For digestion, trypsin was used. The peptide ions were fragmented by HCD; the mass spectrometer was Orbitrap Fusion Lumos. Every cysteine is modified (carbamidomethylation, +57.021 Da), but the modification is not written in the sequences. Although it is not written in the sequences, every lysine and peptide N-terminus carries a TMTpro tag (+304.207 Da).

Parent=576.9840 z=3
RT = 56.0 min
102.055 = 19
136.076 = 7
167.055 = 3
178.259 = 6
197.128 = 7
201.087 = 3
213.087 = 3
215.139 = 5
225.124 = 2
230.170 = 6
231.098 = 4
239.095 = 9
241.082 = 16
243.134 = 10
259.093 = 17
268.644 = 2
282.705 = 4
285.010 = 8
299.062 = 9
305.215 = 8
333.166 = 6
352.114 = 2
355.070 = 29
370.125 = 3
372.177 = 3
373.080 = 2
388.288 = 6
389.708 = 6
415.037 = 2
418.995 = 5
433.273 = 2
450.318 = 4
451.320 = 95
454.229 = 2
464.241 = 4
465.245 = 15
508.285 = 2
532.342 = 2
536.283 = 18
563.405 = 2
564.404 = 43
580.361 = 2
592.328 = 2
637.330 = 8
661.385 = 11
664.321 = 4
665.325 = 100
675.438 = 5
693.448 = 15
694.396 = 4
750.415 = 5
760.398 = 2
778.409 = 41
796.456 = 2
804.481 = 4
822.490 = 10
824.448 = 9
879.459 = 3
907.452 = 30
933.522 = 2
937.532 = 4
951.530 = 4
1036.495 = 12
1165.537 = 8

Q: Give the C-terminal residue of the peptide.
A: Lysine (K)

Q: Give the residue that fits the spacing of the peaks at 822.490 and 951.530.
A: The peaks are 129.040 apart, matching glutamate (E) with residue mass 129.043.

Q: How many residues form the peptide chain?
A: 9 residues in total.

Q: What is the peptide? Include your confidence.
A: CAELEEELK
Estimated probability: 99%

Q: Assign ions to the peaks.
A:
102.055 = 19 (E immonium)
136.076 = 7 (unassigned)
167.055 = 3 (unassigned)
178.259 = 6 (unassigned)
197.128 = 7 (unassigned)
201.087 = 3 (internal-AE)
213.087 = 3 (unassigned)
215.139 = 5 (internal-EL-CO)
225.124 = 2 (internal-EL-H2O)
230.170 = 6 (unassigned)
231.098 = 4 (internal-EE-CO)
239.095 = 9 (unassigned)
241.082 = 16 (internal-EE-H2O)
243.134 = 10 (internal-EL)
259.093 = 17 (internal-EE)
268.644 = 2 (unassigned)
282.705 = 4 (y2 2+)
285.010 = 8 (unassigned)
299.062 = 9 (unassigned)
305.215 = 8 (cleaved tag)
333.166 = 6 (unassigned)
352.114 = 2 (unassigned)
355.070 = 29 (unassigned)
370.125 = 3 (unassigned)
372.177 = 3 (internal-ELE)
373.080 = 2 (unassigned)
388.288 = 6 (unassigned)
389.708 = 6 (unassigned)
415.037 = 2 (unassigned)
418.995 = 5 (unassigned)
433.273 = 2 (unassigned)
450.318 = 4 (unassigned)
451.320 = 95 (y1)
454.229 = 2 (unassigned)
464.241 = 4 (unassigned)
465.245 = 15 (b1)
508.285 = 2 (a2)
532.342 = 2 (unassigned)
536.283 = 18 (b2)
563.405 = 2 (unassigned)
564.404 = 43 (y2)
580.361 = 2 (unassigned)
592.328 = 2 (unassigned)
637.330 = 8 (a3)
661.385 = 11 (unassigned)
664.321 = 4 (unassigned)
665.325 = 100 (b3)
675.438 = 5 (y3-H2O)
693.448 = 15 (y3)
694.396 = 4 (unassigned)
750.415 = 5 (a4)
760.398 = 2 (b4-H2O)
778.409 = 41 (b4)
796.456 = 2 (unassigned)
804.481 = 4 (y4-H2O)
822.490 = 10 (y4)
824.448 = 9 (unassigned)
879.459 = 3 (a5)
907.452 = 30 (b5)
933.522 = 2 (y5-H2O)
937.532 = 4 (unassigned)
951.530 = 4 (y5)
1036.495 = 12 (b6)
1165.537 = 8 (b7)

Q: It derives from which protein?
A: Tropomyosin alpha-1 chain (Tpm1, P58771), residues 190 to 198.

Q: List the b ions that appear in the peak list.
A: b1, b2, b3, b4, b5, b6 and b7.

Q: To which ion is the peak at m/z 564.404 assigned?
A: The signal at m/z 564.404 is annotated y2: the last 2 residues (LK), charge 1+.

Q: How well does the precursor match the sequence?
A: That is an error of +2.4 ppm, since the calculated m/z is 576.9826.